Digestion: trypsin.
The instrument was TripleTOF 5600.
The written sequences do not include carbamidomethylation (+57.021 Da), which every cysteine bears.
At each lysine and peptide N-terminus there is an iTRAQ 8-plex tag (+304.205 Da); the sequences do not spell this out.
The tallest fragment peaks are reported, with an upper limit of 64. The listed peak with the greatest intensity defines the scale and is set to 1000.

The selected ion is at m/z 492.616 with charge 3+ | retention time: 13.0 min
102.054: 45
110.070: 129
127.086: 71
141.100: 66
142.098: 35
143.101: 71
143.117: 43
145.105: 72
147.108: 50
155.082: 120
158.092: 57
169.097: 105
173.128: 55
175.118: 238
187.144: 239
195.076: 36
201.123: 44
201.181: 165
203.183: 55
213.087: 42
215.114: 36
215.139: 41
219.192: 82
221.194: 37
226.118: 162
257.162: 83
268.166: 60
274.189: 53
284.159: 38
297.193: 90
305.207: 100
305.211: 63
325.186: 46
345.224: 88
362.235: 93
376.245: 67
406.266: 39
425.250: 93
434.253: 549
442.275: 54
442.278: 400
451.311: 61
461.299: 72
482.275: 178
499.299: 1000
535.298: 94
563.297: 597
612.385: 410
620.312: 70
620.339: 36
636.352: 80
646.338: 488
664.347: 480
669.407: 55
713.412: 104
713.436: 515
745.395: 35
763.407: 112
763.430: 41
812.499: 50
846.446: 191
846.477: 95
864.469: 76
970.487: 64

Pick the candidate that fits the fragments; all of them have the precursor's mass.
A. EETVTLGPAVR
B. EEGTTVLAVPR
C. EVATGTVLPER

A, sequence EETVTLGPAVR. b and y ions matched: 13 for A, 5 for B and 2 for C.

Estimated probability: 0.99
Ions assigned:
m/z 102.054: Imm-E
m/z 127.086: int GP-28
m/z 155.082: int GP
m/z 158.092: y1-17
m/z 169.097: int PA
m/z 173.128: int TV-28
m/z 175.118: y1
m/z 187.144: int TL-28
m/z 201.123: int TV
m/z 215.139: int TL
m/z 226.118: int GPA
m/z 257.162: y2-17
m/z 268.166: int LGP
m/z 274.189: y2
m/z 305.211: tag ion
m/z 325.186: int GPAV
m/z 345.224: y3
m/z 406.266: a1
m/z 425.250: y4-17
m/z 434.253: b1
m/z 442.278: y4
m/z 482.275: y5-17
m/z 499.299: y5
m/z 535.298: a2
m/z 563.297: b2
m/z 612.385: y6
m/z 636.352: a3
m/z 646.338: b3-18
m/z 664.347: b3
m/z 713.436: y7
m/z 745.395: b4-18
m/z 763.407: b4
m/z 812.499: y8
m/z 846.446: b5-18
m/z 864.469: b5